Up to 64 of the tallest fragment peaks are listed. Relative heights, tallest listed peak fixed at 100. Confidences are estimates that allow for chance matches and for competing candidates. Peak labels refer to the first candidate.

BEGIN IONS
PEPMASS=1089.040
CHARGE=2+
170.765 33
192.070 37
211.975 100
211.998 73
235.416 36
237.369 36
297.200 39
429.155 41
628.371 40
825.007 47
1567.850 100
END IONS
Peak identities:
1567.85	y(16)
429.16	b(4)-H2O
628.37	y(6)
Proposed sequence: EETSYPASAAGDKEIPVTGVR
Reliability: 60%

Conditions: This sample is of Bacillus subtilis subsp. subtilis str. 168 origin. Experimental condition: strain: 168. The digesting enzyme was trypsin. These spectra were measured on Q Exactive.